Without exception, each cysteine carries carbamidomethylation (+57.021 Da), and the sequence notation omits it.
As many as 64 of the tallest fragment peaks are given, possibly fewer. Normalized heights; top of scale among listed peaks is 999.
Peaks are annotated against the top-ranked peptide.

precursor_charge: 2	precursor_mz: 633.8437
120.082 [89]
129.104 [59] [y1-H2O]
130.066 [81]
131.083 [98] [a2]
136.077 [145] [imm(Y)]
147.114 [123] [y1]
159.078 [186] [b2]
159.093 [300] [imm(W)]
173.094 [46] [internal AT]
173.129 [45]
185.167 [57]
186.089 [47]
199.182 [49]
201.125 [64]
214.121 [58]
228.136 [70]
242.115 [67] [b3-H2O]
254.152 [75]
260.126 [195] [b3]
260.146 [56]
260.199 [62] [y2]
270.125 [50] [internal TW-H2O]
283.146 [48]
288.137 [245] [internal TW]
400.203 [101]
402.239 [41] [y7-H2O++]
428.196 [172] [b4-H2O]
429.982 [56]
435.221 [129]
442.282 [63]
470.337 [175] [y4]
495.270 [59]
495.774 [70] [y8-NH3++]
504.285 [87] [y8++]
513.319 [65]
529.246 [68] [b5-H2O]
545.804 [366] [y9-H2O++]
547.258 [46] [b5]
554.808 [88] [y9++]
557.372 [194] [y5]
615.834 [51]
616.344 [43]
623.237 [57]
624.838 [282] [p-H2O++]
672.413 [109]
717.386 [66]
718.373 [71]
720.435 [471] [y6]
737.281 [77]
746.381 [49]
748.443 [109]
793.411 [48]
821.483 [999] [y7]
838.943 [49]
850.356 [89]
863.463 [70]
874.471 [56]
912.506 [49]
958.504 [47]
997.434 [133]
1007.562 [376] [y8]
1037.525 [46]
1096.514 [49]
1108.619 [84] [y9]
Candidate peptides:
* SATWTYSPLLK: 0.99
Modifications: none; Monoisotopic mass: 1265.6656 Da; Mass error: +5.7 ppm; Intensity explained: 67%; Cleavages seen: 8 of 10; Source protein: Tumor protein p73 (TP73, O15350); Protein positions: 139-149; Taxon: Homo sapiens

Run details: Sample from Homo sapiens. Digested with trypsin. The technique used to fragment the peptides was HCD.